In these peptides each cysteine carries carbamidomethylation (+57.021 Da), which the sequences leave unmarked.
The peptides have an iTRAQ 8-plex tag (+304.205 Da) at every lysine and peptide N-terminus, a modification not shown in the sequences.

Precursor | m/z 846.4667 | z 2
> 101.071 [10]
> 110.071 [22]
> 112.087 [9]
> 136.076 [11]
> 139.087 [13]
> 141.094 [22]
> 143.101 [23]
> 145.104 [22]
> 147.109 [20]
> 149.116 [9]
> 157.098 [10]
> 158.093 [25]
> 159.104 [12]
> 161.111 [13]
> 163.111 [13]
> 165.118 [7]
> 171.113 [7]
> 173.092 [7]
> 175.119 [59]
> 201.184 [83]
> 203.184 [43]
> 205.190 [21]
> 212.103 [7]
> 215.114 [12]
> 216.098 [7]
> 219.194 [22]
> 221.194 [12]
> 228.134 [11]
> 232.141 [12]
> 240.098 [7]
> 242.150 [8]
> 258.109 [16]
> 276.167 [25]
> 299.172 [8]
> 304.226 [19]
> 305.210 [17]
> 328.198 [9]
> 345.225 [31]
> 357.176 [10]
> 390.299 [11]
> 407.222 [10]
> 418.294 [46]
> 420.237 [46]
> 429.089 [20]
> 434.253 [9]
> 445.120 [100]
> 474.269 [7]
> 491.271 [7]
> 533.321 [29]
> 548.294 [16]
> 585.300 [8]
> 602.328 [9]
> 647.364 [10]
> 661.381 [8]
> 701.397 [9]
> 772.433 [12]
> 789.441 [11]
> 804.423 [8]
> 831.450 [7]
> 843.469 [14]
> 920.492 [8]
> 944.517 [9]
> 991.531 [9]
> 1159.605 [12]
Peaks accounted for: 101.071 is imm Q, 112.087 is imm R-NH3, 158.093 is y1-NH3, 175.119 is y1, 215.114 is y2-NH3, 232.141 is y2, 242.150 is internal AAV, 299.172 is internal AVQ, 305.210 is intact tag, 328.198 is y3-NH3, 345.225 is y3, 357.176 is internal VQE, 390.299 is a1, 418.294 is b1, 474.269 is y4, 533.321 is b2, 585.300 is y5-NH3, 602.328 is y5, 647.364 is b3, 701.397 is y6, 772.433 is y7, 831.450 is b5-H2O, 843.469 is y8, 920.492 is b6, 944.517 is y9, 991.531 is b7, 1159.605 is y11
Candidate sequences:
* LDNTTAAVQELGR, 0.99
Molecular formula: C64[13C]7H122N21[15N]O25; Calculated monoisotopic mass: 1690.9157 Da; Precursor error: +1.9 ppm; Explained intensity: 36%; Bonds covered: 12 of 12; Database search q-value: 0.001; Protein: Early endosome antigen 1 (Eea1, A0A8I6AIN6); Residues: 1467-1479

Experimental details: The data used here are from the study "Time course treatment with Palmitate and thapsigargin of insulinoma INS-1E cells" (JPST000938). The biological material was derived from Rattus rattus. Recorded for this sample: material: INS-1E insulinoma cells; strain: INS-1E. Digest: trypsin. Fragment spectra were generated by HCD and measured on LTQ Orbitrap Velos.